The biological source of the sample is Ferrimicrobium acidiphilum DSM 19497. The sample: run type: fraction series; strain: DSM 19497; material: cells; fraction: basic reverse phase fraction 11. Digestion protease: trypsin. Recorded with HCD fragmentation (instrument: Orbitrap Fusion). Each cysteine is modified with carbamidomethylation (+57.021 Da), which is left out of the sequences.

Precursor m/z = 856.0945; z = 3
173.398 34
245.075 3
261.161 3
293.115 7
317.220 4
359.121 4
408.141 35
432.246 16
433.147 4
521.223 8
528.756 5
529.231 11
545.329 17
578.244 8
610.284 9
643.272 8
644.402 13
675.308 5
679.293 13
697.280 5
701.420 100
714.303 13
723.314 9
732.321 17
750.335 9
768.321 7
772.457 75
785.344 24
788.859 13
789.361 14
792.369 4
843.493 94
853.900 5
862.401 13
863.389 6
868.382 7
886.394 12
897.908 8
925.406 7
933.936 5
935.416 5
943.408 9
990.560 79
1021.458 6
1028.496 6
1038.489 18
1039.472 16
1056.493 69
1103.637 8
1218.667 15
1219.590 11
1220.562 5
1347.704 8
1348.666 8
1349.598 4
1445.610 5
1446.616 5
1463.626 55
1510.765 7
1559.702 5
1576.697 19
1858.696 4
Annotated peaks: y3+ +AVK = 317.220, y4+ +D = 432.246, y5+ +I = 545.329, y6+ +V = 644.402, y7+ +G = 701.420, y8+ +A = 772.457, y9+ +A = 843.493, y10+ +F = 990.560, y11+ +L = 1103.637, y12+ +D = 1218.667, y13+ +E = 1347.704, y14+ +Y = 1510.765, b4+ = 359.121, b6+ +GL = 529.231, b7+ +N = 643.272, b8+ +A = 714.303, b9+ +A = 785.344, b10+ +T = 886.394, b11+ +G = 943.408, b12+ +I = 1056.493, b15+ +YED = 1463.626, b16+ +L = 1576.697, b8-NH3+ = 697.280, b9-NH3+ = 768.321, b10-H2O+ = 868.382, b11-H2O+ = 925.406, b12-H2O+ = 1038.489, b12-NH3+ = 1039.472, b15-H2O+ = 1445.610, b15-NH3+ = 1446.616, b16-NH3+ = 1559.702, a12+ = 1028.496, internal ED = 245.075, internal LF = 261.161, internal YE = 293.115, internal YED = 408.141, internal IYED = 521.223
Candidates, best first: {"N(+0.98)GADGLNAATGIYEDLFAAGVIDAVK": "strong, 95%"}
Modifications: deamidation on N1
Elemental formula: C113H176N28O40
Monoisotopic mass: 2565.2599 Da
Matched intensity: 78%
Source protein: Chaperonin GroEL (groL2, A0A0D8FWT3)
Protein positions: 474-499
Organism: Ferrimicrobium acidiphilum
Measured neutral mass: 2565.262 Da